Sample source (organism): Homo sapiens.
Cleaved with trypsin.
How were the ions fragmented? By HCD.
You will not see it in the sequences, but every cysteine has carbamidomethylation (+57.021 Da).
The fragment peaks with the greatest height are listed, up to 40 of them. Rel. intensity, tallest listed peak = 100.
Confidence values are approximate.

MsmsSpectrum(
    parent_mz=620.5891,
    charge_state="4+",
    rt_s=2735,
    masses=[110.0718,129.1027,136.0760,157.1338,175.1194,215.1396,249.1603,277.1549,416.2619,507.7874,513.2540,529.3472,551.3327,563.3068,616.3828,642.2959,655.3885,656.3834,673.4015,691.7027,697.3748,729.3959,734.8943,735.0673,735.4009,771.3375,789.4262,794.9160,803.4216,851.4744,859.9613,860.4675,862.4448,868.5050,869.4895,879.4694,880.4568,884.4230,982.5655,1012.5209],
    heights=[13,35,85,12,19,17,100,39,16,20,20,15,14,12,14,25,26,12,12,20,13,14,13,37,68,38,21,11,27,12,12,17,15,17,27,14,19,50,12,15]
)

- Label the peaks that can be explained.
  175.1194: y1
513.2540: y4
642.2959: y5
771.3375: y6
884.4230: y7
1012.5209: y8
563.3068: y9^2
734.8943: y12^2
803.4216: y13^2
859.9613: y14^2
697.3748: y17^3
735.0673: y18^3
789.4262: y19^3
277.1549: b2
794.9160: y13-NH3^2
249.1603: a2
215.1396: TL internal
110.0718: imm(H)
136.0760: imm(Y)
735.4009: y18^3 iso1
860.4675: y14^2 iso1

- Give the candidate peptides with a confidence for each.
  LYLENKIHTLELKLEESHNR - 99%

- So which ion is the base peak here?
  The signal at m/z 249.1603 corresponds to a2, namely the first 2 residues (LY), charge 1+, minus CO.

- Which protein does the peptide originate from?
  Cell cycle and apoptosis regulator protein 2 (CCAR2, Q8N163), residues 827 to 846.